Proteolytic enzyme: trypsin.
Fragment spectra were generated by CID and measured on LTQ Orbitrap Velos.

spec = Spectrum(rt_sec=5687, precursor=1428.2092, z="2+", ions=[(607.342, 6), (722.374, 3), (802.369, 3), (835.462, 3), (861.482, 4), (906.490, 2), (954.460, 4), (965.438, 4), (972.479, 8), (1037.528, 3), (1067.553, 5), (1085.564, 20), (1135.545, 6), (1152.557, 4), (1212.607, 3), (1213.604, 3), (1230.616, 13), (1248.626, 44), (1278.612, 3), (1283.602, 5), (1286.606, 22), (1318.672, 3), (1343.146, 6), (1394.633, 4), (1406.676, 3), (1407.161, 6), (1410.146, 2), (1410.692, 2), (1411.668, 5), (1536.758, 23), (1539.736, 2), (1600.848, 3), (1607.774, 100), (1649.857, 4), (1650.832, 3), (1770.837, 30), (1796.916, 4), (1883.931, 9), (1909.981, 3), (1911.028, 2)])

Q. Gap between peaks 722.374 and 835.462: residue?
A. The distance between the peaks is 113.088, which fits the residue mass of leucine or isoleucine (L/I), 113.084.

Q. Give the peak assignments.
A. [(607.342, "y5"), (722.374, "y6 +D"), (835.462, "y7 +L"), (906.490, "y8 +A"), (1037.528, "y9 +M"), (1152.557, "y10 +D"), (1283.602, "y11 +M"), (1411.668, "y12 +Q"), (1607.774, "y14 +PV"), (1770.837, "y15 +Y"), (1883.931, "y16 +L"), (1286.606, "y24(2+)"), (1343.146, "y25(2+) +L"), (972.479, "b11"), (1085.564, "b12 +L"), (1248.626, "b13 +Y"), (1394.633, "y12-NH3"), (954.460, "b11-H2O"), (1067.553, "b12-H2O"), (1230.616, "b13-H2O")]

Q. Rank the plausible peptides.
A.
- AVLPAGSASSMLYPVQMDMALDYPTVK	90%